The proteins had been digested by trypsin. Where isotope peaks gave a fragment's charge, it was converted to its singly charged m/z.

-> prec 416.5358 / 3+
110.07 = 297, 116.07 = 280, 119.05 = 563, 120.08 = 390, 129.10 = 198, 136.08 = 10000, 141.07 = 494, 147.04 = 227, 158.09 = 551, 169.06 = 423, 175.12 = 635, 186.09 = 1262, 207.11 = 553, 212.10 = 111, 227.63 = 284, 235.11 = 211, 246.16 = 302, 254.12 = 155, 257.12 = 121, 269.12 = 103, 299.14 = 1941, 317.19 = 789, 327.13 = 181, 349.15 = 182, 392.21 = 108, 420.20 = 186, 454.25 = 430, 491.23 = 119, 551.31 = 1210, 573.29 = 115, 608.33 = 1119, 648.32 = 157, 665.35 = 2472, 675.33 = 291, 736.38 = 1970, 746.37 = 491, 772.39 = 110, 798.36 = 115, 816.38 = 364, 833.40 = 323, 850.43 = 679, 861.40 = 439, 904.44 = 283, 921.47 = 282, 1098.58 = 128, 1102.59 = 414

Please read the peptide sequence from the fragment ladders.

Precursor m/z 416.5358 at 3+ works out to 1246.586 Da neutral mass.

y series from the C-terminal end, starting value H2O + H+ (19.018):
y1 175.12: +156.10 = R
y2 246.16: +71.04 = A
y3 317.19: +71.03 = A
y4 454.25: +137.06 = H
y5 551.31: +97.06 = P
y6 608.33: +57.02 = G
y7 665.35: +57.02 = G
y8 736.38: +71.03 = A
y9 850.43: +114.05 = N
y10 921.47: +71.04 = A
Step from the last y ion to MH+: 326.12 = possibly Y + Y

Result: <326.12>ANAGGPHAAR, incomplete where a mass is shown.

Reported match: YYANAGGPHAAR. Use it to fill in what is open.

YY accounts for the 326.12 gap (calc. 326.127).
The whole peptide comes to 1246.584 Da, against 1246.586 measured.

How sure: confident, 99%
Identified fragments: 175.12 y1 +R; 246.16 y2 +A; 317.19 y3 +A; 454.25 y4 +H; 227.63 y4^2+; 551.31 y5 +P; 608.33 y6 +G; 665.35 y7 +G; 736.38 y8 +A; 850.43 y9 +N; 921.47 y10 +A; 327.13 b2 +YY; 158.09 y1-NH3; 648.32 y7-NH3; 833.40 y9-NH3; 904.44 y10-NH3; 299.14 a2; 186.09 AN internal; 207.11 YA-CO internal; 212.10 GGP internal; 235.11 YA internal; 257.12 ANA internal; 349.15 YAN internal; 110.07 imm H; 136.08 imm Y